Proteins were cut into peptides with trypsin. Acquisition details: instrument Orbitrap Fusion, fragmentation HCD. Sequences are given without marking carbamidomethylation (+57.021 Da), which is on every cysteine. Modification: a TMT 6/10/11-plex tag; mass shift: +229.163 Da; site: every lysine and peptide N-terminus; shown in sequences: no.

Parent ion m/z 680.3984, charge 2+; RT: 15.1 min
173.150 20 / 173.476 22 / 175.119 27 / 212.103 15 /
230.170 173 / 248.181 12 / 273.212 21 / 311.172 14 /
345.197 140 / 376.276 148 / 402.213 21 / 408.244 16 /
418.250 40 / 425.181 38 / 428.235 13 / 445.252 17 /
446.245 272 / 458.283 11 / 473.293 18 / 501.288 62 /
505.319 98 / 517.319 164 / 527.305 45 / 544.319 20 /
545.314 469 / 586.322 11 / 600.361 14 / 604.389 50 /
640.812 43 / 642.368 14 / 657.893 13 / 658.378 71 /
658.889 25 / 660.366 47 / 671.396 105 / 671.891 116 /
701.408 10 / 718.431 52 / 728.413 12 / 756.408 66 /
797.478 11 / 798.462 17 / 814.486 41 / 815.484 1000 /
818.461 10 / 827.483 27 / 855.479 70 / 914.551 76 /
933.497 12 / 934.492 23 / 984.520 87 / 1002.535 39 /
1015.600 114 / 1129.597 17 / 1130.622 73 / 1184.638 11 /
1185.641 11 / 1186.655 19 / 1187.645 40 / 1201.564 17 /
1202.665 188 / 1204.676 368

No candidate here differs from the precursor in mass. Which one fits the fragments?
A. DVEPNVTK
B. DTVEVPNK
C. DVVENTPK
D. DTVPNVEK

D - DTVPNVEK.

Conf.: 0.99
Peaks accounted for: 815.484 = y5, 545.314 = b3, 446.245 = b2, 230.170 = whole tag, 517.319 = a3, 376.276 = y1, 345.197 = b1, 671.891 = prec-NH3++, 1015.600 = y7, 671.396 = prec-H2O++, 505.319 = y2, 984.520 = b7, 914.551 = y6, 855.479 = b6, 756.408 = b5, 718.431 = y4, 604.389 = y3, 527.305 = b3-H2O, 418.250 = a2, 827.483 = a6, 798.462 = y5-NH3, 408.244 = y5++, 212.103 = int. PN, 642.368 = b4, 311.172 = int. VPN, 428.235 = b2-H2O, 728.413 = a5, 797.478 = y5-H2O, 701.408 = y4-NH3